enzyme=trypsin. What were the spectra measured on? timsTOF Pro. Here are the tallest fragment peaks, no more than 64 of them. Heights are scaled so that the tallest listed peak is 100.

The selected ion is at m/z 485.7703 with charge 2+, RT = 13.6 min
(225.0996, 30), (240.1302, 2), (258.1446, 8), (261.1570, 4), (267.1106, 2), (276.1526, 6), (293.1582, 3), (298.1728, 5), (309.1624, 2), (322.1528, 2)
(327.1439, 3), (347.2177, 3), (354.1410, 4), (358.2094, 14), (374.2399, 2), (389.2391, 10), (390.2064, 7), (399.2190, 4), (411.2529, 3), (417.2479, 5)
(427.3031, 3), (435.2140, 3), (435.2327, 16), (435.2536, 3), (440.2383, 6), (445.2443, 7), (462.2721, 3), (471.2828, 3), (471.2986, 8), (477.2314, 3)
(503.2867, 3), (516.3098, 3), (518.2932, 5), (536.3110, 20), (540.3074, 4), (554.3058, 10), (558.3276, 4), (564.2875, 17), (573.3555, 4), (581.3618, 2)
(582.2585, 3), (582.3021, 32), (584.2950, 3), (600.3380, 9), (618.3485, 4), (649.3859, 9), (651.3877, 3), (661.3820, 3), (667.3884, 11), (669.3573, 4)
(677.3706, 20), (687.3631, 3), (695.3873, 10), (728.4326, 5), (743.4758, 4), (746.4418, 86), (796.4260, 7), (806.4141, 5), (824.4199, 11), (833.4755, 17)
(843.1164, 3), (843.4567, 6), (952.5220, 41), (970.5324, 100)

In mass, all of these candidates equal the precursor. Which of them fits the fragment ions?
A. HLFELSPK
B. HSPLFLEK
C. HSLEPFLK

Candidate B, HSPLFLEK. Tally of matched b and y ions: 3 for A, 13 for B and 6 for C.

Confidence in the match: 0.99
Fragment ions: 225.0996 = b2+ | 258.1446 = y2-H2O+ | 261.1570 = LF internal | 276.1526 = y2+ | 322.1528 = b3+ | 358.2094 = PLF internal | 389.2391 = y3+ | 417.2479 = y7++ | 435.2327 = b4+ | 445.2443 = SPLF internal | 471.2986 = PLFL internal | 503.2867 = LFLE internal | 518.2932 = y4-H2O+ | 536.3110 = y4+ | 554.3058 = a5+ | 564.2875 = b5-H2O+ | 582.3021 = b5+ | 600.3380 = PLFLE internal | 649.3859 = y5+ | 667.3884 = a6+ | 677.3706 = b6-H2O+ | 695.3873 = b6+ | 728.4326 = y6-H2O+ | 746.4418 = y6+ | 806.4141 = b7-H2O+ | 824.4199 = b7+ | 833.4755 = y7+ | 970.5324 = p+